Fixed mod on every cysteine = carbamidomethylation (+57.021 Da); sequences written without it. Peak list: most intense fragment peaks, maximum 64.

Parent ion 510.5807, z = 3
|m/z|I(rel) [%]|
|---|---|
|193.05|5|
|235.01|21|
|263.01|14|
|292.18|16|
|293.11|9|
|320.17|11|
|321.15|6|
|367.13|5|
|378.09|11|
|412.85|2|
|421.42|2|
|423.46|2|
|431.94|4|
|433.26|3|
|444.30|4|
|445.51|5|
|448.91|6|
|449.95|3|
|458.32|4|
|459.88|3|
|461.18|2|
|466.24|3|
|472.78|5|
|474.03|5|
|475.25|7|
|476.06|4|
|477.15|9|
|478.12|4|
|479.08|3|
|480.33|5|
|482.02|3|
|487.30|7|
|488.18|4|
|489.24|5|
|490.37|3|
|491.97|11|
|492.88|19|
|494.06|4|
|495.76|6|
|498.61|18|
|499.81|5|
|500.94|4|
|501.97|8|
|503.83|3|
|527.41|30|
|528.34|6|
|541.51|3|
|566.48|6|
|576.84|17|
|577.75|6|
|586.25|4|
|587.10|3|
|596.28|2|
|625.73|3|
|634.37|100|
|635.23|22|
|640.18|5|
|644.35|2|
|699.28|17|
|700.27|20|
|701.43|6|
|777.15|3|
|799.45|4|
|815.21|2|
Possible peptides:
1. DFDVGKDICIYGK (near certain)
PTMs: only the fixed ones
Calculated mass: 1528.7232 Da
Precursor neutral mass: 1528.720 Da
Residues the ladder does not order: D1-F2, K6-I8, Y11-K13
Fragment annotation: a2 (235.01) | b2 (263.01) | y3 (367.13) | b3 (378.09) | b4 (477.15) | y4 (480.33) | y8 2+ (498.61) | y9 2+ (527.41) | y10 2+ (576.84) | y11 2+ (634.37) | y5 (640.18)

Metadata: Organism(s): Pieris rapae rapae. Recorded for this sample: health: wild-caught adult male. Proteins were subjected to digestion with trypsin. Spectra were recorded on Orbitrap Fusion Lumos using CID fragmentation. Low-resolution MS/MS; allow 0.5 m/z on fragment masses.